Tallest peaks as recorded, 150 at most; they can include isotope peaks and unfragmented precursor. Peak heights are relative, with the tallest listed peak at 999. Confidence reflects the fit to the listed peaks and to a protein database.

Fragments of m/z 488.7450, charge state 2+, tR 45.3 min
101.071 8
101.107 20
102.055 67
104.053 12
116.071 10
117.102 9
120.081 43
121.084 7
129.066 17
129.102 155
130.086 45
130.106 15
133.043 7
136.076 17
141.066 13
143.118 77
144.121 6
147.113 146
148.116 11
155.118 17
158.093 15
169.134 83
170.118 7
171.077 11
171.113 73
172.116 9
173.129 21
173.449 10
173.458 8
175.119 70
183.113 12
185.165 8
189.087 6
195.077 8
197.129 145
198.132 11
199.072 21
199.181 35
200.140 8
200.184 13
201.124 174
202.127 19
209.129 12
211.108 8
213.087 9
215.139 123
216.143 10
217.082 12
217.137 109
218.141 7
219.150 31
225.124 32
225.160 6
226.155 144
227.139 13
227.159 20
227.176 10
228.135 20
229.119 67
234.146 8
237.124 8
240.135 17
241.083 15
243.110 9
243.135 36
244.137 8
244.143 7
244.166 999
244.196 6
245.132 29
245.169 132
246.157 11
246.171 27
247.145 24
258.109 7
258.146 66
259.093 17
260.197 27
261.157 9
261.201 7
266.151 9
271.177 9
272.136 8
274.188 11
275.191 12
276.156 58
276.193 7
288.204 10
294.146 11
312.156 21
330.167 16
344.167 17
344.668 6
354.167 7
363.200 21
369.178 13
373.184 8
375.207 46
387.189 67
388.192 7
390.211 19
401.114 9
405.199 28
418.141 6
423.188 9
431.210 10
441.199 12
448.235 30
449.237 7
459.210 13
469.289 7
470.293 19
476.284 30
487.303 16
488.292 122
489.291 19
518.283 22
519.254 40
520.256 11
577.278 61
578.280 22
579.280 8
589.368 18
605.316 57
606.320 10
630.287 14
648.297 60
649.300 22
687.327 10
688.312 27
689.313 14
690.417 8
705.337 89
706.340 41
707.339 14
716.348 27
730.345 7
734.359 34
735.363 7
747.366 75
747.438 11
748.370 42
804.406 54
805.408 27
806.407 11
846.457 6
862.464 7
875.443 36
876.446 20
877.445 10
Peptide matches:
1) ELESLEEK: firm
Theoretical neutral mass: 975.4761 Da
Share of listed intensity explained: 21%
Cleavages seen: 6 of 7
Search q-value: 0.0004
Protein match: DNA ligase (ligA, Q8RI94)
Protein positions: 64-71
Species: Fusobacterium nucleatum
Neutral mass: 975.475 Da
Residues the ladder does not order: E1-L2
Fragment assignments: Imm-K at 101.107, a1 at 102.055, y1-H2O at 129.102, y1-NH3 at 130.086, y1-H2O 13C at 130.106, y1 at 147.113, y1 13C at 148.116, a2 at 215.139, a2 13C at 216.143, b2-H2O at 225.124, b2 at 243.135, b2 13C at 244.137, y2-H2O at 258.146, y2 at 276.156, b3-H2O at 354.167, y3-H2O at 387.189, y3-H2O 13C at 388.192, y3 at 405.199, b4-H2O at 441.199, b4 at 459.210, y4 at 518.283, y5 at 605.316, y5 13C at 606.320, y6-H2O at 716.348, y6 at 734.359, y6 13C at 735.363

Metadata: Species sampled: Fusobacterium nucleatum subsp. nucleatum ATCC 23726. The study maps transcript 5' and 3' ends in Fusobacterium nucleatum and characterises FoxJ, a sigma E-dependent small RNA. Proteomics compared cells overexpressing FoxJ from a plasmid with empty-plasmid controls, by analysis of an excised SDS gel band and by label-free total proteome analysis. Sample details: strain: ATCC 23726; material: cells; genome: NZ_CP028109.1. Protein cleavage by trypsin. Precursors were fragmented using HCD; instrument: Orbitrap Fusion.